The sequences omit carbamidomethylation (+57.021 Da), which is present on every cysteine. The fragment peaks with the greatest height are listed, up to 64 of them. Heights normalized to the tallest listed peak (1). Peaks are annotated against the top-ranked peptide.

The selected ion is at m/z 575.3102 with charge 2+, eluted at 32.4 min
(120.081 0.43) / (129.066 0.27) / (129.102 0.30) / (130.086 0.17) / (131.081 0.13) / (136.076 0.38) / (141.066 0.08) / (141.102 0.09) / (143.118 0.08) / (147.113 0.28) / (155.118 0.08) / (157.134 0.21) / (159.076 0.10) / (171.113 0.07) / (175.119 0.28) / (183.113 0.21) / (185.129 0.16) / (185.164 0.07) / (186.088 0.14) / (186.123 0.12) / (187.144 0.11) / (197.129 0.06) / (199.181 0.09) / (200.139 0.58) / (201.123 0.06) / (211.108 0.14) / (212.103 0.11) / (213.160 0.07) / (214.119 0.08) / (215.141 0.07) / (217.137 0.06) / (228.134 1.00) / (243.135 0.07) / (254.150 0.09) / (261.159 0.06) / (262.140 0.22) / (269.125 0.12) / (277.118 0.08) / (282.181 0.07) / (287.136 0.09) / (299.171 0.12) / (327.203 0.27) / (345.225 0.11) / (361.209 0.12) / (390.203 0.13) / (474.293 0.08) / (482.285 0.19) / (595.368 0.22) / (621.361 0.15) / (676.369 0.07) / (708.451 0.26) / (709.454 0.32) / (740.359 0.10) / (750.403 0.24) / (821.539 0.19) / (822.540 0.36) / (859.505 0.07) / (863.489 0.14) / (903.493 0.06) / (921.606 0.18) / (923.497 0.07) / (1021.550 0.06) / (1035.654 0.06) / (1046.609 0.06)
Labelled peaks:
| m/z | ion |
|---|---|
| 120.081 | imm. F |
| 129.066 | b2 |
| 129.102 | y1-H2O |
| 130.086 | y1-NH3 |
| 147.113 | y1 |
| 186.088 | b3 |
| 262.140 | y2 |
| 269.125 | b4-H2O |
| 287.136 | b4 |
| 361.209 | y3 |
| 390.203 | IEF internal |
| 474.293 | y4 |
| 621.361 | y5 |
| 750.403 | y6 |
| 863.489 | y7 |
| 1021.550 | y9 |
Ranking: {"GAGTIEFLVDK": "high"}
Elemental formula: C52H84N12O17
Calculated mass: 1148.6077 Da
Error: -1.6 ppm
Explained intensity: 28%
Bonds covered: 9 of 10
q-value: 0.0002
Precursor neutral mass: 1148.606 Da
Residues whose order the peaks leave open: G1-A2

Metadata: Digestion enzyme: trypsin. Instrument = Q Exactive HF; fragmentation = HCD.